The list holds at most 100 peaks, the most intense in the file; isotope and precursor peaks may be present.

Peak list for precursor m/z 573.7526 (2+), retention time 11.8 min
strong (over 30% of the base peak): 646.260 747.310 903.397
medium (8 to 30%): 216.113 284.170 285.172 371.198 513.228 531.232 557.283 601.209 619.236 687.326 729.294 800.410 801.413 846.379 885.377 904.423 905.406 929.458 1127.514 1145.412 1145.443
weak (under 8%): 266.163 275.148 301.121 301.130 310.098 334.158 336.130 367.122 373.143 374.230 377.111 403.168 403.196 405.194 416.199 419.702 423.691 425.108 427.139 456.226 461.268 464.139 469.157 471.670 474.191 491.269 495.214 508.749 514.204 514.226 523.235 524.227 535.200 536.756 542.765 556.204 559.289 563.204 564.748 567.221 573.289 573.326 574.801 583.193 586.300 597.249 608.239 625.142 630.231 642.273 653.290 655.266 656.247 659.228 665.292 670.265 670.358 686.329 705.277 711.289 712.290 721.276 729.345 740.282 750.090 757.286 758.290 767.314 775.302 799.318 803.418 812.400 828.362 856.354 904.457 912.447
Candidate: GWGVTDC[Carbamidomethyl]SHK 99%
Mods: carbamidomethylation on C7
Theoretical neutral mass: 1145.4924 Da
Error: -1.5 ppm
Intensity explained: 47%
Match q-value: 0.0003
Order not fixed by the main ion series: G1-W2, H9-K10
Fragment annotation: y2 284.170 | y3 371.198 | y4 531.232 | y5 646.260 | y6 747.310 | y7 846.379 | y7++ 423.691 | y8 903.397 | b3 301.130 | y2-H2O 266.163 | y4-H2O 513.228 | y4-NH3 514.204 | y6-H2O 729.294 | y7-H2O 828.362 | y8-H2O 885.377 | a2 216.113 | prec-H2O++ 564.748 | internal TDC[Carbamidomethyl] 377.111

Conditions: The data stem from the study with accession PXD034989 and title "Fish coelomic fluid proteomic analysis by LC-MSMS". Proteolysis was carried out with trypsin. Measurements were performed with timsTOF Pro as the instrument.